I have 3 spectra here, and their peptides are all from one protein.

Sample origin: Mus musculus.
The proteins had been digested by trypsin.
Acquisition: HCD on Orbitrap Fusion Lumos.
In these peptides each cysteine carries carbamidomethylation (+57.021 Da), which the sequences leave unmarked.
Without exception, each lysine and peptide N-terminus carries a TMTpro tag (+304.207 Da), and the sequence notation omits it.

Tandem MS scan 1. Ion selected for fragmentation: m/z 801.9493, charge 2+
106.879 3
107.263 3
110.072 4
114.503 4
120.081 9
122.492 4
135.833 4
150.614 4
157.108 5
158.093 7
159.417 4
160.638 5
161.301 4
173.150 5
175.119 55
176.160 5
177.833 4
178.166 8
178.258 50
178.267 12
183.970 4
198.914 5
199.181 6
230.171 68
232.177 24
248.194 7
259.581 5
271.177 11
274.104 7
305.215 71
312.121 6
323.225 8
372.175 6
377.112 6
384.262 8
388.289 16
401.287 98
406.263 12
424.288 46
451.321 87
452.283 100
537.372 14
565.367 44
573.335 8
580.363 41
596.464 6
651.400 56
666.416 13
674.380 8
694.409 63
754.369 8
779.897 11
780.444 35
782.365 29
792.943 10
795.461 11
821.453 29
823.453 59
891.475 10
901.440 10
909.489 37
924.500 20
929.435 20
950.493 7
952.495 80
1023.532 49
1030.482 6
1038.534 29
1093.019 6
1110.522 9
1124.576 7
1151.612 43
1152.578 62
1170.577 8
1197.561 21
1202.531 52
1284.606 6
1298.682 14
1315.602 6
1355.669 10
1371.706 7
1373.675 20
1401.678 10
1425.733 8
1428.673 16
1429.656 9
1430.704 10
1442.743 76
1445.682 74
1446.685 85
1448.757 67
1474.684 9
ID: FLEEEAEK
Reliability: 99%
Matched peaks: 120.081 (immonium F); 305.215 (cleaved tag); 372.175 (LEE internal); 424.288 (a1); 451.321 (y1); 452.283 (b1); 537.372 (a2); 565.367 (b2); 580.363 (y2); 651.400 (y3); 666.416 (a3); 694.409 (b3); 780.444 (y4); 792.943 (prec-H2O++); 795.461 (a4); 823.453 (b4); 891.475 (y5-H2O); 909.489 (y5); 924.500 (a5); 952.495 (b5); 1023.532 (b6); 1038.534 (y6); 1124.576 (a7); 1151.612 (y7); 1152.578 (b7)

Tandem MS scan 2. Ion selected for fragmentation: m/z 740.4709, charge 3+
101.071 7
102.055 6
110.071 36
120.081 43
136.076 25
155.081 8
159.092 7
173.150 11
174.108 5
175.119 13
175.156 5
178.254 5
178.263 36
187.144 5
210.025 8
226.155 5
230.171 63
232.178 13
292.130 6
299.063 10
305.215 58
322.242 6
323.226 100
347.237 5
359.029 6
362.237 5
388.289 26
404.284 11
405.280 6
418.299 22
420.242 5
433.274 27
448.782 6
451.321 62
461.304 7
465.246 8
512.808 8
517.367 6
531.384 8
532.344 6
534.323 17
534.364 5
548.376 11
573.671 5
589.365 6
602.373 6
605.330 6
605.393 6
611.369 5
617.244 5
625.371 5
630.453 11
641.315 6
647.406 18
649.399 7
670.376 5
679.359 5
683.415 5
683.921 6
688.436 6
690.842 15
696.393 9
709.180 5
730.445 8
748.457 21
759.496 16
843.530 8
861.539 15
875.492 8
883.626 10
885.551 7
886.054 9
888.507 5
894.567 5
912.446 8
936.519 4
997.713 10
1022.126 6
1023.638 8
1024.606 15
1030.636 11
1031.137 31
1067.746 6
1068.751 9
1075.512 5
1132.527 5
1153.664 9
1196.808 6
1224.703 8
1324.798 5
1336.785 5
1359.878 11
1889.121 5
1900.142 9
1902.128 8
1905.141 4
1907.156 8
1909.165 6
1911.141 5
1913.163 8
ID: QTLTIYQALKK
Reliability: 99%
Matched peaks: 101.071 (immonium Q); 136.076 (immonium Y); 305.215 (cleaved tag); 405.280 (a1); 433.274 (b1); 451.321 (y1); 534.323 (b2); 647.406 (b3); 730.445 (b4-H2O); 748.457 (b4); 861.539 (b5); 883.626 (y2); 885.551 (y10-NH3++); 886.054 (y10-NH3++ isotope); 1024.606 (b6); 1067.746 (y4); 1336.785 (b9)

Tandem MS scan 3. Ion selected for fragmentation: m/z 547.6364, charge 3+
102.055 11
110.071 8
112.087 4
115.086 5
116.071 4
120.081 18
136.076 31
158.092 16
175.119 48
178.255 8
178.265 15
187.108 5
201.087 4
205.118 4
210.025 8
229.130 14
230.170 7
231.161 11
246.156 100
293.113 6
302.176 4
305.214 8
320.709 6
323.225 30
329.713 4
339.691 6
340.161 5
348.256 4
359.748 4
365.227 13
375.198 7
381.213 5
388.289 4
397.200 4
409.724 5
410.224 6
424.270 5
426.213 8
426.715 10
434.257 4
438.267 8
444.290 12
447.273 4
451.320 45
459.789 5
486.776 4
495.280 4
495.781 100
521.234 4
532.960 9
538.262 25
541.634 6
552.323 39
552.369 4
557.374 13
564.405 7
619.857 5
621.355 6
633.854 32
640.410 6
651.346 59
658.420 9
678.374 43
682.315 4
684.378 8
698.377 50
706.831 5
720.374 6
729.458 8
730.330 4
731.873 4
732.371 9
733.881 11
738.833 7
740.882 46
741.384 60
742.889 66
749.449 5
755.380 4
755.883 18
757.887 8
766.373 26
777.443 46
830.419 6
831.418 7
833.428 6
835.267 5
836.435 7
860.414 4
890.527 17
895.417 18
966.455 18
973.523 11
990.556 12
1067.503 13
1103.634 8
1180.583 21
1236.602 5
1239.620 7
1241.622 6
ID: RLTAEDLYEAR
Reliability: 99%
Matched peaks: 102.055 (immonium E); 112.087 (immonium R-NH3); 136.076 (immonium Y); 158.092 (y1-NH3); 175.119 (y1); 201.087 (AE internal); 229.130 (y2-NH3); 231.161 (b1++); 246.156 (y2); 293.113 (YE internal); 305.214 (cleaved tag); 329.713 (b3-NH3++); 375.198 (y3); 438.267 (b5++); 486.776 (b6-H2O++); 495.781 (b6++); 521.234 (y4-NH3); 538.262 (y4); 541.634 (prec-H2O+++); 552.323 (b7++); 557.374 (b2-NH3); 633.854 (b8++); 651.346 (y5); 658.420 (b3-NH3); 698.377 (b9++); 729.458 (b4-NH3); 766.373 (y6); 895.417 (y7); 966.455 (y8); 973.523 (b6-NH3); 990.556 (b6); 1067.503 (y9); 1103.634 (b7); 1180.583 (y10)

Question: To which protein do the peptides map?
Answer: Plectin (Plec, Q9QXS1).